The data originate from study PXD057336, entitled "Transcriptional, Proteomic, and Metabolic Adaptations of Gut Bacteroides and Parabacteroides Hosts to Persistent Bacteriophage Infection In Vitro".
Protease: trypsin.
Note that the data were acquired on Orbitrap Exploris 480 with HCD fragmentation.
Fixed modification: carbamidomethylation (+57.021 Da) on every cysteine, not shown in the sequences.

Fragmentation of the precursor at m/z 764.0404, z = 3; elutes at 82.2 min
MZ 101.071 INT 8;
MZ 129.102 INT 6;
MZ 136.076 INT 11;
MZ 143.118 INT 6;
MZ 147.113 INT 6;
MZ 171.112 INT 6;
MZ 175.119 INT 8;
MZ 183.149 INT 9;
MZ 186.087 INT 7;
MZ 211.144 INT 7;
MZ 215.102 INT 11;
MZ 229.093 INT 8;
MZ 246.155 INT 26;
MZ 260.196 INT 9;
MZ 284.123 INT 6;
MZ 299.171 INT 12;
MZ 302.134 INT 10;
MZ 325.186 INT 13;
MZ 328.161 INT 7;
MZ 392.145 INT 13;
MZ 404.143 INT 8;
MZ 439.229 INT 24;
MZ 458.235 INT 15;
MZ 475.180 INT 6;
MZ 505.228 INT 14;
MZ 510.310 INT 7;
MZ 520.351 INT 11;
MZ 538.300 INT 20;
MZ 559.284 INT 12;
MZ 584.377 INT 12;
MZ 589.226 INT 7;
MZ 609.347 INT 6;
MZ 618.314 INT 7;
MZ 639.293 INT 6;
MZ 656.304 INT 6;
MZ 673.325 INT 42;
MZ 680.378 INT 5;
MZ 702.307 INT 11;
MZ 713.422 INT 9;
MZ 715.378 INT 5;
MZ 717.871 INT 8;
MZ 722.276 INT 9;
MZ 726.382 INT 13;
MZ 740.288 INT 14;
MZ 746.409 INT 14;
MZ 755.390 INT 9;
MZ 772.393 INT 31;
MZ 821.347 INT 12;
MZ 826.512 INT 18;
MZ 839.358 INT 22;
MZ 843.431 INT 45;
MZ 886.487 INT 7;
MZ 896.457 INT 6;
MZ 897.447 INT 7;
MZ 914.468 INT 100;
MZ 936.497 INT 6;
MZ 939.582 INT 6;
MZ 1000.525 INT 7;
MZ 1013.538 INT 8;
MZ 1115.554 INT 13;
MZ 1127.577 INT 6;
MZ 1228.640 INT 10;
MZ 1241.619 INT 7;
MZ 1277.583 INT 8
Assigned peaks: y1 +R at 175.119, y2 +A at 246.155, y4 +PD at 458.235, y5 +T at 559.284, y6 +N at 673.325, y7 +V at 772.393, y8 +A at 843.431, y9 +A at 914.468, y10 +V at 1013.538, y11 +N at 1127.577, y12 +N at 1241.619, y14++ +PI at 726.382, b2 +VD at 215.102, b3 +S at 302.134, b7 at 740.288, b8 +V at 839.358, b12 at 1277.583, y6-NH3 at 656.304, y6-H2O++ at 328.161, y9-H2O at 896.457, y9-NH3 at 897.447, y14-NH3++ at 717.871, b3-H2O at 284.123, b7-H2O at 722.276, b8-H2O at 821.347, internal VA-CO at 143.118, internal VA at 171.112, internal PI-CO at 183.149, internal PI at 211.144, internal NN at 229.093, internal PIN at 325.186, internal PINN at 439.229, internal PINNV at 538.300, imm(Y) at 136.076
Candidate: VDSYGSMVPINNVAAVNTPDAR
Probability: 0.99
Modifications: none
Chemical formula: C97H156N28O34S
Calculated monoisotopic mass: 2289.1059 Da
Precursor mass error: -2.9 ppm
Share of listed intensity explained: 67%
Bond coverage: 15 of 21
Taxon: Bacteroides intestinalis
Neutral mass: 2289.099 Da